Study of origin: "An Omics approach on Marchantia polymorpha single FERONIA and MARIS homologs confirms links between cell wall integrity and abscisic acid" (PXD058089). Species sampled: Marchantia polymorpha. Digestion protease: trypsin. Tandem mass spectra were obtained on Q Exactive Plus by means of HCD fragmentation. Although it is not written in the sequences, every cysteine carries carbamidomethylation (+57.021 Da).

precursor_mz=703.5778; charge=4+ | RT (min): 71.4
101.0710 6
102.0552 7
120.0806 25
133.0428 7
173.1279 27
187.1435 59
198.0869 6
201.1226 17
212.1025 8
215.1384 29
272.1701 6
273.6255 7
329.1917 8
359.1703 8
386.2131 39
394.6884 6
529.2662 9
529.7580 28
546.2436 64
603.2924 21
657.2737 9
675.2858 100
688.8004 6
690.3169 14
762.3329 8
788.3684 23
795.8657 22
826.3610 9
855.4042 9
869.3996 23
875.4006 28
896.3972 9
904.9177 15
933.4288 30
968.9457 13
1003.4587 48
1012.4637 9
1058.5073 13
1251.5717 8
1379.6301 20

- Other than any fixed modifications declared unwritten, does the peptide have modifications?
  None to report.

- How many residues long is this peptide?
  It has 26 residues.

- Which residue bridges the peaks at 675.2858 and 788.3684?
  Between the peaks lies a gap of 113.0826, matching leucine or isoleucine (L/I), for which the residue mass is 113.0841.

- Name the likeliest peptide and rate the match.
  1. TLATVNHDDFHQPNFAGASIECGGPR: 0.99

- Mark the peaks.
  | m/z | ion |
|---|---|
| 101.0710 | Imm-Q |
| 102.0552 | Imm-E |
| 120.0806 | Imm-F |
| 133.0428 | Imm-C(cam) |
| 173.1279 | internal-TV-CO |
| 187.1435 | a2 |
| 201.1226 | internal-TV |
| 212.1025 | internal-PN |
| 215.1384 | b2 |
| 272.1701 | y2 |
| 273.6255 | y5^2+ |
| 329.1917 | y3 |
| 359.1703 | internal-PNF |
| 386.2131 | y4 |
| 394.6884 | y7^2+ |
| 546.2436 | y5 |
| 657.2737 | y6-H2O |
| 675.2858 | y6 |
| 690.3169 | b12^2+ |
| 788.3684 | y7 |
| 795.8657 | b14^2+ |
| 869.3996 | b15^2+ |
| 875.4006 | y8 |
| 896.3972 | b16-NH3^2+ |
| 904.9177 | b16^2+ |
| 933.4288 | b17^2+ |
| 968.9457 | b18^2+ |
| 1003.4587 | y10 |
| 1012.4637 | b19^2+ |
| 1251.5717 | b11 |
| 1379.6301 | b12 |

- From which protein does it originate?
  Phospholipase D (Mp_3g10710, A0AAF6AZG3), residues 382 to 407; the same sequence is also encoded elsewhere (other genes: 1).

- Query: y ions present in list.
  y2, y3, y4, y5, y6, y7, y8 and y10.

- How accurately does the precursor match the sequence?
  By calculation the m/z is 703.5780, which means an error of -0.3 ppm.